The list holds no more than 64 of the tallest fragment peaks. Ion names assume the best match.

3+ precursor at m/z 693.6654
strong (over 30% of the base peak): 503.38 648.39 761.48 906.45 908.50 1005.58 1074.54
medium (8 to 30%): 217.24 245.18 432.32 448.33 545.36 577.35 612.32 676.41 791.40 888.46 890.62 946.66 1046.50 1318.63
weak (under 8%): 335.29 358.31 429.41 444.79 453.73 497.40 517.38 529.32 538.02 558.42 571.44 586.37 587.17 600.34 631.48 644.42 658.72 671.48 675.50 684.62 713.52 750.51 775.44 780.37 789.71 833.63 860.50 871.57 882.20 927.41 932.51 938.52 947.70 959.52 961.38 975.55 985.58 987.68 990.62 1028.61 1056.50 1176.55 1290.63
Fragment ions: [(335.29, "y2"), (448.33, "y3"), (577.35, "y4"), (648.39, "y5"), (761.48, "y6"), (908.50, "y7"), (1005.58, "y8"), (503.38, "y8(2+)"), (432.32, "b3"), (545.36, "b4"), (676.41, "b5"), (791.40, "b6"), (906.45, "b7"), (453.73, "b7(2+)"), (1074.54, "b9"), (538.02, "b9(2+)"), (586.37, "b10(2+)"), (1318.63, "b11"), (888.46, "b7-H2O"), (985.58, "b8-H2O"), (1056.50, "b9-H2O"), (517.38, "a4"), (1046.50, "a9")]
Best candidate: FFHLMDDPAPFLAELC[+57.0215]R
Estimated confidence: very strong, 99%
Also possible: n/a
Chemical formula: C96H139N23O25S2
Theoretical neutral mass: 2077.9754 Da
Cleavages seen: 12 of 16
Residues the ladder does not order: F1-H3, P8-A9, C16-R17

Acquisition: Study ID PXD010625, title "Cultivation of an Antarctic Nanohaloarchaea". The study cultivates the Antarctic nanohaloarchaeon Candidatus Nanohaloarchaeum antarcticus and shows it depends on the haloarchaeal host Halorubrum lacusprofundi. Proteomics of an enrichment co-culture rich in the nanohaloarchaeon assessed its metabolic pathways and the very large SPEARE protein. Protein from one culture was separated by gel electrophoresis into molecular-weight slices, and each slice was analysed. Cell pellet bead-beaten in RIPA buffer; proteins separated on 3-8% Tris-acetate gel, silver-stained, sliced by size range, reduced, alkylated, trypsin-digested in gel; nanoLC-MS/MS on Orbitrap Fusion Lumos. Experimental condition: run type: fraction series; organism: Candidatus Nanohaloarchaeum antarcticus with Halorubrum lacusprofundi (enrichment co-culture); material: cells (whole cell protein extract); extract: SDS-PAGE gel slice, in-gel trypsin digest; fraction: gel slice below 52 kDa. Protease: trypsin. Measurements were performed with Orbitrap Fusion Lumos as the instrument. Fragment tolerance: 0.5 m/z.